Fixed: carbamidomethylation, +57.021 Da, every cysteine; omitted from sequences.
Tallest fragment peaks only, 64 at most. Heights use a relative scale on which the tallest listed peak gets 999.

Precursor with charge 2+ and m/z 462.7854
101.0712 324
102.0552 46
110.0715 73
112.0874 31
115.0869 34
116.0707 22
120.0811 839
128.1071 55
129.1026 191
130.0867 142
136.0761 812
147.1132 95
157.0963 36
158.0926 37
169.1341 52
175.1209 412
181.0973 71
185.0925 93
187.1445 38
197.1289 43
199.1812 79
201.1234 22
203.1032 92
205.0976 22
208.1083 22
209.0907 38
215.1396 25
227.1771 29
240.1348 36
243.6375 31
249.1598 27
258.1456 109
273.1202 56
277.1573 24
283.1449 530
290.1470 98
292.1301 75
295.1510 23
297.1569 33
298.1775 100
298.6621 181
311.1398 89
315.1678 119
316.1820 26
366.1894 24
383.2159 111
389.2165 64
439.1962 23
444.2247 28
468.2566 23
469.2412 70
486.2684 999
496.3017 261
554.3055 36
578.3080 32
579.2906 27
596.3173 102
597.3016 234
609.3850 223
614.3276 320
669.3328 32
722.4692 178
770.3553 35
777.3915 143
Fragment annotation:
Imm-H	110.07
Imm-R-NH3	112.09
y1-NH3	158.09
y1	175.12
b2-H2O	185.09
b2	203.10
y2-NH3	295.15
b3-H2O	298.18
y3-NH3	366.19
y3	383.22
y4	496.30
y5	609.39
y6	722.47
Peptide candidates:
* TTLIIAHR, probability 98%
Modified residues: none | Formula: C41H73N13O11 | Theoretical neutral mass: 923.5553 Da | Precursor mass error: +1.1 ppm | Explained intensity: 20% | Bonds covered: 5 of 7 | Order not fixed by the main ion series: A6-H7

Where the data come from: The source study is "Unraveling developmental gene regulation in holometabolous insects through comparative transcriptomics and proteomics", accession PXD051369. The sample was obtained from Bombyx mori. The sample: material: whole animal; time: pupa, day 3 post-pupation; stage: pupa. Digestion: trypsin. Run on Orbitrap Exploris 480, fragmented with HCD.